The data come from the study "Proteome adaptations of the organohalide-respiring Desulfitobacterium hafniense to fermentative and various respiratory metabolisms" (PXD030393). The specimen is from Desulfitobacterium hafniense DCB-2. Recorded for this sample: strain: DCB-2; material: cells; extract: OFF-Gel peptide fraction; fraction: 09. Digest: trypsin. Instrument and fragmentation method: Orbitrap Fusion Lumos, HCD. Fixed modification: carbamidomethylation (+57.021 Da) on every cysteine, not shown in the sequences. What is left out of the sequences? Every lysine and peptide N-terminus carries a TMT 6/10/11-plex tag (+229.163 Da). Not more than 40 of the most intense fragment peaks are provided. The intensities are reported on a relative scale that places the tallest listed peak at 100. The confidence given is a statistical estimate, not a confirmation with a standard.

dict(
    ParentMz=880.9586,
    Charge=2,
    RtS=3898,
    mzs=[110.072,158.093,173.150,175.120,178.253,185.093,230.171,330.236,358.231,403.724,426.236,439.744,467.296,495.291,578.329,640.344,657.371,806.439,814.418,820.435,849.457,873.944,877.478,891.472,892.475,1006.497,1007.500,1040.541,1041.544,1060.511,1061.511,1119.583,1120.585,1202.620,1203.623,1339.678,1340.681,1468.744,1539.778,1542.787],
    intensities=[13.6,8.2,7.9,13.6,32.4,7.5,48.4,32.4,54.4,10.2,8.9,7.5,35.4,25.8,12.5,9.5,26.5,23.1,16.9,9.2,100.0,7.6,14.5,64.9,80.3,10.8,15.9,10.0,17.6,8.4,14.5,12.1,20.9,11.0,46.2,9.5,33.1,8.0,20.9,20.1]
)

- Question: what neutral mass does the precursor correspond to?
  Computed: 1759.903 Da. Method: (m/z − 1.00728) × 2.

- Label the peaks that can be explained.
  110.072 imm H, 158.093 y1-NH3, 175.120 y1, 230.171 whole tag, 330.236 a1, 358.231 b1, 426.236 int(PSLQ), 467.296 a2, 495.291 b2, 578.329 b3-CH4SO, 640.344 y6-NH3, 657.371 y6, 806.439 b5-CH4SO, 820.435 y7, 877.478 b6-CH4SO, 891.472 y8, 1006.497 y9, 1040.541 b7-CH4SO, 1119.583 y10, 1202.620 y11-CH4SO, 1339.678 y12-CH4SO

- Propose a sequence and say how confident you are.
  QHM[Oxidation]LDAYPSLQGR
Confidence: near certain